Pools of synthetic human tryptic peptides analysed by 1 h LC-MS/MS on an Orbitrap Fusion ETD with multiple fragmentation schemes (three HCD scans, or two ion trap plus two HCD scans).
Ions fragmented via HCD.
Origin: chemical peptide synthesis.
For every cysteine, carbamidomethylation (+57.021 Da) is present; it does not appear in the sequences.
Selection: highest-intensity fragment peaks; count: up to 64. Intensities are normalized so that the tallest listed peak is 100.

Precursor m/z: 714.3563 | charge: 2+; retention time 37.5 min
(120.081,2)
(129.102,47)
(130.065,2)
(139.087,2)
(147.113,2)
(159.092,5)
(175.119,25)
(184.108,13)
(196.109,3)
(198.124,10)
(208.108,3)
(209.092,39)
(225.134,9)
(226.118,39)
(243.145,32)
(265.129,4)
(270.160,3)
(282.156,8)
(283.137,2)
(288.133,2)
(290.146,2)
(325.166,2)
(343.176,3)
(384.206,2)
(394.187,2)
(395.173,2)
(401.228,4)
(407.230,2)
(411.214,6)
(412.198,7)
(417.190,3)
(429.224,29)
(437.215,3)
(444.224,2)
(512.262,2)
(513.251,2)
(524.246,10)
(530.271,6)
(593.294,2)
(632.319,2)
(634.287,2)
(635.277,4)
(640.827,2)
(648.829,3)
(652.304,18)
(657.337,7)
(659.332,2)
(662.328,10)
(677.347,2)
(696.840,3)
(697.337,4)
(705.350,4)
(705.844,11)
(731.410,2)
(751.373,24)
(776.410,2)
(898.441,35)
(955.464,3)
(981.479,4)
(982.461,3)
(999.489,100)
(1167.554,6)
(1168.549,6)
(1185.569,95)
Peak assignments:
175.119	y1 +R
290.146	y2 +D
437.215	y3 +F
524.246	y4 +S
652.304	y5 +Q
751.373	y6 +V
898.441	y7 +F
999.489	y8 +T
1185.569	y9 +W
657.337	y10++ +K
243.145	b2 +NK
429.224	b3 +W
530.271	b4 +T
677.347	b5 +F
776.410	b6 +V
635.277	y5-NH3
981.479	y8-H2O
982.461	y8-NH3
1167.554	y9-H2O
1168.549	y9-NH3
225.134	b2-H2O
226.118	b2-NH3
411.214	b3-H2O
412.198	b3-NH3
512.262	b4-H2O
659.332	b5-H2O
444.224	b7-NH3++
401.228	a3
705.350	p-H2O++
705.844	p-NH3++
288.133	WT internal
120.081	imm F
159.092	imm W
Best hit: NKWTFVQSFDR
Confidence: 99%
Other possibilities: none in contention
Calculated monoisotopic mass: 1426.6993 Da
Precursor error: -0.9 ppm
Matched intensity: 73%